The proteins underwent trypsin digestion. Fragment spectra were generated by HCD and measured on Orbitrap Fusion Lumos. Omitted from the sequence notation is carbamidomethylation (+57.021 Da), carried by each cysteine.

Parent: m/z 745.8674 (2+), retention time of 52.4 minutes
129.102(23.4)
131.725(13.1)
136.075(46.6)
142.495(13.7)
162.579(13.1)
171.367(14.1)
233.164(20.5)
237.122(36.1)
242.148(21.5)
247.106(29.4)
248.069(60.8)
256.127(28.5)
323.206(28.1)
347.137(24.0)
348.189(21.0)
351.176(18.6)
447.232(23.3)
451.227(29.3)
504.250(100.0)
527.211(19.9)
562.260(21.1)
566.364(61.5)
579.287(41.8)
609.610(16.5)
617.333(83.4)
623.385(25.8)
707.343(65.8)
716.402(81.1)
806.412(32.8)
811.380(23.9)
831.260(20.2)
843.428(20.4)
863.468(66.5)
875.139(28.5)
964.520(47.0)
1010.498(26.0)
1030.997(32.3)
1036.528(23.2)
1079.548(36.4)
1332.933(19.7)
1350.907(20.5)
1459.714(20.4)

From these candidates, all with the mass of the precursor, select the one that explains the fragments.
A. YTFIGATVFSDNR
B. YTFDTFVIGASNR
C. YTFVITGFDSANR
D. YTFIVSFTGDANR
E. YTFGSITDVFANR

YTFDTFVIGASNR, option B.

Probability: 99%
Assigned peaks: 447.232 -> y4, 504.250 -> y5, 617.333 -> y6, 716.402 -> y7, 863.468 -> y8, 964.520 -> y9, 1079.548 -> y10, 527.211 -> b4, 247.106 -> b2-H2O, 237.122 -> a2, 242.148 -> internal IGA, 348.189 -> internal TFV, 136.075 -> imm Y
Probably co-isolated: SCVVINHVTPGKPNVDVEDLVQQFER (4+), giving 248.069 -> b2, 347.137 -> b3, 451.227 -> y3, 579.287 -> y4, 707.343 -> y5, 806.412 -> y6, 1010.498 -> b9